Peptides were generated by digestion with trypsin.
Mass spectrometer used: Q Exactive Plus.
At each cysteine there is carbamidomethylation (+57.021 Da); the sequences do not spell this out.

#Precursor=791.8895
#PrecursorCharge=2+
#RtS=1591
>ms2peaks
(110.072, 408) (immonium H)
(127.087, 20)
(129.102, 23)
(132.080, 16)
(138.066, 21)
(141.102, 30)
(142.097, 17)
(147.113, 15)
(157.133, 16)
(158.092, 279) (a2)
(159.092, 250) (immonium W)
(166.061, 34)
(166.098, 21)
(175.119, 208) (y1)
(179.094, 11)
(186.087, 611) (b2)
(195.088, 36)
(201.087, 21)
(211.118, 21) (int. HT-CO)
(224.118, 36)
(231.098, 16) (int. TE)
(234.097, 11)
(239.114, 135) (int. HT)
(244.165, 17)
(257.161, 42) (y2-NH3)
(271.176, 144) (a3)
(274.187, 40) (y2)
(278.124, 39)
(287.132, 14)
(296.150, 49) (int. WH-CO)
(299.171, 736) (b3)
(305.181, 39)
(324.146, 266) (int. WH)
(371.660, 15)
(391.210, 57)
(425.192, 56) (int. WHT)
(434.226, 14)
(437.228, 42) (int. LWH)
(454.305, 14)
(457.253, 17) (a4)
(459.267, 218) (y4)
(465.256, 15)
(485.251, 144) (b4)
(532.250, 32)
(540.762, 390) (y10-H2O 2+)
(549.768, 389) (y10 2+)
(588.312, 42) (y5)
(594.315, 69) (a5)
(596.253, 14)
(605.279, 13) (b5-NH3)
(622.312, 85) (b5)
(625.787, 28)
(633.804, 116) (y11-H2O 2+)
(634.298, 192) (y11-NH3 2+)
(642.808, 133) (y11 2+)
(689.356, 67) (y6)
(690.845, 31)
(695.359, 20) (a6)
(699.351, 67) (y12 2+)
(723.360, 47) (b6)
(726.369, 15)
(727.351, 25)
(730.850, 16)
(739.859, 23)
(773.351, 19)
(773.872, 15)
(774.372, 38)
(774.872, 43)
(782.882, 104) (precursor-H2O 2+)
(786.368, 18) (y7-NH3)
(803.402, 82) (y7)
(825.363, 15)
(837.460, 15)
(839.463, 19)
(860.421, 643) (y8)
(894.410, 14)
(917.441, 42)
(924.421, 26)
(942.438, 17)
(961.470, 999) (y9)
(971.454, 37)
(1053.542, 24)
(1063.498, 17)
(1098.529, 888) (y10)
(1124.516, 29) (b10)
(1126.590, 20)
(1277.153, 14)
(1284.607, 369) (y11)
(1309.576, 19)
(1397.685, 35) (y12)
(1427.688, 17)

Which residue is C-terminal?
Arginine [R].

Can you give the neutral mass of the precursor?
M = (m/z − 1.00728) × 2 = 1581.764 Da.

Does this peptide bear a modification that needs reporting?
Modifications to report: none.

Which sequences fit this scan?
NALWHTGNTEGQVR (0.99)

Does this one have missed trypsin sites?
No missed sites.

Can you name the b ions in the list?
b2, b3, b4, b5, b6 and b10.

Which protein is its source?
Thrombospondin-2 (THBS2, A0A8I3NB75), residues 1135 to 1148.